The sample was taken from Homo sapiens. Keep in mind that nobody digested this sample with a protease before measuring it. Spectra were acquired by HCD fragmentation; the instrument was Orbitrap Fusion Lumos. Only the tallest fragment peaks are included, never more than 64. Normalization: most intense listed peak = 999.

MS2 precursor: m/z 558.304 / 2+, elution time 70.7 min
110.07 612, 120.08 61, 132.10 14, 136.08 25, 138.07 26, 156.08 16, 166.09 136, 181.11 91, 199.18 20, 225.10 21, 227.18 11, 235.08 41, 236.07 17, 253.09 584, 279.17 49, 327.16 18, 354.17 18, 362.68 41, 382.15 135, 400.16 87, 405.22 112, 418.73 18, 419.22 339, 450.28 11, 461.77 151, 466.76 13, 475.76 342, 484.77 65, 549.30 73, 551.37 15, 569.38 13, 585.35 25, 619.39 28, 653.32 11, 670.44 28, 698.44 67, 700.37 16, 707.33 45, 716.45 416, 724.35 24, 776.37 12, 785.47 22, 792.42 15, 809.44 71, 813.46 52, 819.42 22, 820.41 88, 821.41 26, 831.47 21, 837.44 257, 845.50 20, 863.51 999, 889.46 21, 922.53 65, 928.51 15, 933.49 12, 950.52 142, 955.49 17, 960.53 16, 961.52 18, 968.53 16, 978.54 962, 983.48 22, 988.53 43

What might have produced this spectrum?
HDFPRALIF (99%)

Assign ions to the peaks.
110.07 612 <imm H>, 120.08 61 <imm F>, 132.10 14 <unknown>, 136.08 25 <unknown>, 138.07 26 <unknown>, 156.08 16 <unknown>, 166.09 136 <y1>, 181.11 91 <unknown>, 199.18 20 <int(LI-CO)>, 225.10 21 <a2>, 227.18 11 <int(LI)>, 235.08 41 <b2-H2O>, 236.07 17 <unknown>, 253.09 584 <b2>, 279.17 49 <y2>, 327.16 18 <b5++>, 354.17 18 <b6-NH3++>, 362.68 41 <b6++>, 382.15 135 <b3-H2O>, 400.16 87 <b3>, 405.22 112 <unknown>, 418.73 18 <unknown>, 419.22 339 <b7++>, 450.28 11 <unknown>, 461.77 151 <unknown>, 466.76 13 <b8-H2O++>, 475.76 342 <b8++>, 484.77 65 <unknown>, 549.30 73 <parent-H2O++>, 551.37 15 <int(PRALI)>, 569.38 13 <unknown>, 585.35 25 <unknown>, 619.39 28 <y5>, 653.32 11 <b5>, 670.44 28 <unknown>, 698.44 67 <unknown>, 700.37 16 <unknown>, 707.33 45 <b6-NH3>, 716.45 416 <y6>, 724.35 24 <b6>, 776.37 12 <unknown>, 785.47 22 <unknown>, 792.42 15 <unknown>, 809.44 71 <a7>, 813.46 52 <unknown>, 819.42 22 <b7-H2O>, 820.41 88 <b7-NH3>, 821.41 26 <unknown>, 831.47 21 <unknown>, 837.44 257 <b7>, 845.50 20 <unknown>, 863.51 999 <y7>, 889.46 21 <unknown>, 922.53 65 <a8>, 928.51 15 <unknown>, 933.49 12 <b8-NH3>, 950.52 142 <b8>, 955.49 17 <unknown>, 960.53 16 <y8-H2O>, 961.52 18 <y8-NH3>, 968.53 16 <unknown>, 978.54 962 <y8>, 983.48 22 <unknown>, 988.53 43 <unknown>

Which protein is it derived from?
NEDD4-binding protein 2-like 1 (N4BP2L1, Q5TBK1), residues 64 to 72.